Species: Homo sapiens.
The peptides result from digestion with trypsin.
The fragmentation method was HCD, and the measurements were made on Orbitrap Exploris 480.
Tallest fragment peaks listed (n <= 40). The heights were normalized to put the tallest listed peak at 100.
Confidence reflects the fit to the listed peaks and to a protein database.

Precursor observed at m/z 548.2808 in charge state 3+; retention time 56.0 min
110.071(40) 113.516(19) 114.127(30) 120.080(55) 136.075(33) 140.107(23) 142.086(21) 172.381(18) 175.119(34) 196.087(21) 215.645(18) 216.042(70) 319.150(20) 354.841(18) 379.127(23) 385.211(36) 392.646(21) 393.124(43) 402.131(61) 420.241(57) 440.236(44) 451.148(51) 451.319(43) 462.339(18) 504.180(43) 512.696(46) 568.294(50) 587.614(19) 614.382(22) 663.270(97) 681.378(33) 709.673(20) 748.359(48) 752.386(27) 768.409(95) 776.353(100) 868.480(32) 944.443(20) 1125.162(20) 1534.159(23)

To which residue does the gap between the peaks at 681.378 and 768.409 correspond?
The distance between the peaks is 87.031, which fits the residue mass of serine (S), 87.032.

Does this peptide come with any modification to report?
Yes, it carries a TMTpro tag on the N-terminus and phosphorylation on Y2.

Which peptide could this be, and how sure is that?
[TMTpro]-DY[Phospho]LVSLQHQR (prob. 99%)

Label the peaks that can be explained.
110.071 = immonium H; 136.075 = immonium Y; 175.119 = y_1; 216.042 = immonium Y(ph); 420.241 = b_1; 440.236 = y_3; 568.294 = y_4; 663.270 = b_2; 681.378 = y_5; 748.359 = a_3; 768.409 = y_6; 776.353 = b_3; 944.443 = b_5-H2O

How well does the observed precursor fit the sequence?
Theory gives m/z 548.2806; the error is then +0.3 ppm.

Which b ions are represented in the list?
b1, b2 and b3.

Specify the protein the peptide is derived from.
TRAF2 and NCK-interacting protein kinase (TNIK, Q9UKE5), residues 498 to 507.

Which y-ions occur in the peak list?
y1, y3, y4, y5 and y6.